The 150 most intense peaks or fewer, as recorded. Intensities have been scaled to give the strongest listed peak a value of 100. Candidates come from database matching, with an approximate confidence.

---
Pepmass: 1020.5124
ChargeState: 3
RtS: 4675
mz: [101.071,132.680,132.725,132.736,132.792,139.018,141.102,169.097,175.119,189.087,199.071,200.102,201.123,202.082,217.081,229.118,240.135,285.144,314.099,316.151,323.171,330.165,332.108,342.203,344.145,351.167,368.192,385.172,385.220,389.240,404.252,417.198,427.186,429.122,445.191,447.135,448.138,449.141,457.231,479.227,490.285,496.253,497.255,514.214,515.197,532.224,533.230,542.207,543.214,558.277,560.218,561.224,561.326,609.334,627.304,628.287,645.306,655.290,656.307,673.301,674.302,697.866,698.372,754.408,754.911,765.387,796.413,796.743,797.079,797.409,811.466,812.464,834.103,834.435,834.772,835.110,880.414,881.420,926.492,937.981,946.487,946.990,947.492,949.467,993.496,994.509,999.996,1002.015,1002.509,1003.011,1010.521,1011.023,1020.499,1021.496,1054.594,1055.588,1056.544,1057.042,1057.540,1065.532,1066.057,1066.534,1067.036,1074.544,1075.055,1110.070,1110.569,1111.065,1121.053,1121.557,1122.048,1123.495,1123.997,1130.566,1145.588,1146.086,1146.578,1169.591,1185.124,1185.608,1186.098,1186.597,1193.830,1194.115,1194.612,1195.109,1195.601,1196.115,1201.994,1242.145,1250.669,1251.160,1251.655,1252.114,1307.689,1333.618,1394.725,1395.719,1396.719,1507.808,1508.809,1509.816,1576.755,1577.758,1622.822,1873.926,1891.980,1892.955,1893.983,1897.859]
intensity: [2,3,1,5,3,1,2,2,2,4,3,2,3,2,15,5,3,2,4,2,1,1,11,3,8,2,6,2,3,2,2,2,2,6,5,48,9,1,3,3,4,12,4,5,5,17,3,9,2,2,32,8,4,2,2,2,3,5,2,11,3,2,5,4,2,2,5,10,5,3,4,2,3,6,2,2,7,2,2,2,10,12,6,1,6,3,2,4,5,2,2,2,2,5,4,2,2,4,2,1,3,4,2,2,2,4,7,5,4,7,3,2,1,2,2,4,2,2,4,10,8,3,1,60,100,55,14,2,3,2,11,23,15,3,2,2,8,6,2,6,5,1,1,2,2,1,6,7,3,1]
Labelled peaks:
389.240  y3 +LEK
490.285  y4 +T
561.326  y5 +A
698.372  y6 +H
811.466  y7 +L
926.492  y8 +D
1054.594  y9 +K
1394.725  y12 +PQD
697.866  y12++
1507.808  y13 +L
754.408  y13++
1622.822  y14 +D
1891.980  y17 +PTA
946.487  y17++
1010.521  y18++ +Q
1074.544  y19++ +Q
1110.070  y20++ +A
1145.588  y21++ +A
1194.115  y22++ +P
1250.669  y23++ +L
217.081  b2 +DT
332.108  b3 +D
447.135  b4 +D
560.218  b5 +I
673.301  b6 +L
937.981  y17-NH3++
1002.015  y18-NH3++
1065.532  y19-H2O++
1185.124  y22-H2O++
1185.608  y22-NH3++
1242.145  y23-NH3++
199.071  b2-H2O
314.099  b3-H2O
429.122  b4-H2O
542.207  b5-H2O
655.290  b6-H2O
189.087  a2
532.224  a5
645.306  a6
141.102  internal PA-CO
169.097  internal PA
200.102  internal AQ
201.123  internal DI-CO
229.118  internal DI
240.135  internal PAA
342.203  internal DIL
344.145  internal DDI
368.192  internal PAAQ
385.172  internal PTAD
445.191  internal TDDI
457.231  internal DDIL
496.253  internal PAAQQ
101.071  Imm-Q
448.138  b4 isotope
449.141  b4 2nd isotope
497.255  internal PAAQQ isotope
533.230  a5 isotope
543.214  b5-H2O isotope
561.224  b5 isotope
674.302  b6 isotope
754.911  y13++ isotope
812.464  y7 isotope
946.990  y17++ isotope
947.492  y17++ 2nd isotope
1002.509  y18-NH3++ isotope
1003.011  y18-NH3++ 2nd isotope
1011.023  y18++ isotope
1055.588  y9 isotope
1110.569  y20++ isotope
1111.065  y20++ 2nd isotope
1146.086  y21++ isotope
1194.612  y22++ isotope
1195.109  y22++ 2nd isotope
1395.719  y12 isotope
1396.719  y12 2nd isotope
1508.809  y13 isotope
1509.816  y13 2nd isotope
Proposed peptide: DTDDILPAAQQPTADLPQDKDLHATLEK
Match confidence: 0.99
Also possible: none found
PTMs: none
Molecular formula: C131H211N35O49
Monoisotopic mass: 3058.5095 Da
Explained intensity: 71%
Protein: Uncharacterized protein (AXG93_2381s1380, A0A176VQ56)
Protein positions: 3037-3064
Organism: Marchantia polymorpha

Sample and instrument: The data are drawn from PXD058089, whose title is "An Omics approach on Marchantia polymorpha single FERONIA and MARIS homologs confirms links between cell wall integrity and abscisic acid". Material from Marchantia polymorpha was analysed. Sample conditions: run type: fraction series; material: thallus with rhizoids; pooled conditions: Tak-1, Tak-2, Mpfer-1, Mpmri-1; extract: strong cation exchange fractionation; fraction: SCX fraction 5. The proteins had been digested by trypsin. Tandem mass spectra were obtained on Q Exactive Plus by means of HCD fragmentation.